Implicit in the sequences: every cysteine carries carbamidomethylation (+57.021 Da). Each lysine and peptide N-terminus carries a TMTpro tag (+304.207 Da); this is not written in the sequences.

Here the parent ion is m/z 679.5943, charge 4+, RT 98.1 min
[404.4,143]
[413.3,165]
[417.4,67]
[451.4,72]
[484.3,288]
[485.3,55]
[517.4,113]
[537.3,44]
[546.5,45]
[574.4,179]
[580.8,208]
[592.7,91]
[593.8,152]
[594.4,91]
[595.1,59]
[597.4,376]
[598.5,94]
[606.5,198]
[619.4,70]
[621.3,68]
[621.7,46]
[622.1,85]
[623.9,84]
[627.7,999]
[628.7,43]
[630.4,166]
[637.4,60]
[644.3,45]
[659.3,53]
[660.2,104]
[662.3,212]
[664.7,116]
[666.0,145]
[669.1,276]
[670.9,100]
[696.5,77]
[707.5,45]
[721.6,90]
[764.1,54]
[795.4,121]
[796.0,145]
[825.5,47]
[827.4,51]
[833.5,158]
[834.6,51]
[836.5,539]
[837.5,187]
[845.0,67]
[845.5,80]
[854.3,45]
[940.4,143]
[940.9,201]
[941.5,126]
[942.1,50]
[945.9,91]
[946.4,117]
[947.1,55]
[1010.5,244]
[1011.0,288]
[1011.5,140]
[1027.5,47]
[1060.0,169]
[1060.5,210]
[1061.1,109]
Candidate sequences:
1) VLGFDPEQTFEVSDEVLAHTR and a sodium ion in place of a proton (+21.982 Da), position not fixed by the fragments [good, 90%]
Species: Streptomyces formicae
Peak assignments: 413.3 -> y(3), 484.3 -> y(4), 597.4 -> y(5), 696.5 -> y(6), 825.5 -> y(7), 1027.5 -> y(9), 827.4 -> y(14)^2, 627.7 -> y(16)^3, 666.0 -> y(17)^3, 404.4 -> b(1), 517.4 -> b(2), 574.4 -> b(3), 721.6 -> b(4), 836.5 -> b(5), 795.4 -> b(11)^2, 845.0 -> b(12)^2, 945.9 -> b(14)^2, 1060.0 -> b(16)^2, 546.5 -> a(3), 940.4 -> y(16)^2 or y(8), 1010.5 -> b(15)^2 or y(9)-17, 485.3 -> y(4) iso1, 598.5 -> y(5) iso1, 837.5 -> b(5) iso1

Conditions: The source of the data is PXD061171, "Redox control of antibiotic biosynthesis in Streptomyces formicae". organism=Streptomyces formicae. Experimental condition: material: whole-cell biomass; medium: SFM agar; time: 5 days growth. Protein digestion was performed with trypsin. The instrument was Orbitrap Eclipse, and the fragmentation method was CID. Fragment masses are of low resolution, good to about 0.5 m/z.